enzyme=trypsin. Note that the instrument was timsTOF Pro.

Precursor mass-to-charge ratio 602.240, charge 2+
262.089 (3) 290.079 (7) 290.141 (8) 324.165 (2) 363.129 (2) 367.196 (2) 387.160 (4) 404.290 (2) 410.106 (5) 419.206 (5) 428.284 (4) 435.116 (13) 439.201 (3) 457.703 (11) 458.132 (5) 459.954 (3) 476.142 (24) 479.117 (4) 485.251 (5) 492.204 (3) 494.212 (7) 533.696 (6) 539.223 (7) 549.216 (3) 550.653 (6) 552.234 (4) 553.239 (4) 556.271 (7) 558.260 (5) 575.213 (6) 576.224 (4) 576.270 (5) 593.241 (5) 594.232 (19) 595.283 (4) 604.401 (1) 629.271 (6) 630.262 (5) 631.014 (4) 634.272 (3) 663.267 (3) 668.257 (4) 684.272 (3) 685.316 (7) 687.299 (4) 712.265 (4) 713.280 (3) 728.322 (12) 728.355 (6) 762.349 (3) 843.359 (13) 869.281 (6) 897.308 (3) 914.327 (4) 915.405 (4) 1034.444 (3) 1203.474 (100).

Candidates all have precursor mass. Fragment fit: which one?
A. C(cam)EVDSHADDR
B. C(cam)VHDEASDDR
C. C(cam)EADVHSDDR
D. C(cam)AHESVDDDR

Answer: C
Matched fragment ions of the b and y series: 4 for A, 4 for B, 11 for C and 3 for D.

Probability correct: 0.99
Fragment annotation:
y2 +DR	290.141
y4 +SD	492.204
y5 +H	629.271
y6 +V	728.322
y7 +D	843.359
y8++ +A	457.703
b2 +C(cam)E	290.079
b4 +AD	476.142
b5 +V	575.213
b6 +H	712.265
b8 +SD	914.327
y3-H2O	387.160
b4-H2O	458.132
a2	262.089
a6	684.272
parent-H2O++	593.241
int. VHS	324.165